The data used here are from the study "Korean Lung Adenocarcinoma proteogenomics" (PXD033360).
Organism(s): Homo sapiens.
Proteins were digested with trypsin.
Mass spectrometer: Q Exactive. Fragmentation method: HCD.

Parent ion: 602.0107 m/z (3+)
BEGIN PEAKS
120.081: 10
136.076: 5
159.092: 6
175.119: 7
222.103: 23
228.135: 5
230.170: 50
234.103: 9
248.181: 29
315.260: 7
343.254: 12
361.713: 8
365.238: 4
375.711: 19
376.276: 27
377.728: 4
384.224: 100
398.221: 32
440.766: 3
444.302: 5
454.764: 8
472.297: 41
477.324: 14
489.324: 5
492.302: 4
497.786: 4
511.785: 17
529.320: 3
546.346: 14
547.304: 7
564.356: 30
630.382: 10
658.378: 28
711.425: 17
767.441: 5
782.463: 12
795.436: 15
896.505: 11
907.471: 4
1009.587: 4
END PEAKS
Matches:
1. [TMT6plex]-IEWHLNAFSTK[TMT6plex], 0.99
Mods: a TMT 6/10/11-plex tag on the N-terminus and a TMT 6/10/11-plex tag on K11 | Intensity explained: 63% | Bonds covered: 10 of 10 | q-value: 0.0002 | Source protein: Collagen alpha-1(XIV) chain (COL14A1, Q05707) | Organism: Homo sapiens | Observed mass: 1803.010 Da | Order not fixed by the main ion series: none
Peak annotations:
230.170 whole tag
472.297 b2
398.221 b4²⁺
564.356 y3
658.378 b3
376.276 y1
511.785 b6²⁺
711.425 y4
795.436 b4
546.346 y3-H2O
477.324 y2
343.254 b1
782.463 y5
896.505 y6
120.081 immonium F
630.382 a3
454.764 b5²⁺
547.304 b7²⁺
315.260 a1
159.092 immonium W
767.441 a4
228.135 internal-LN
444.302 a2
1009.587 y7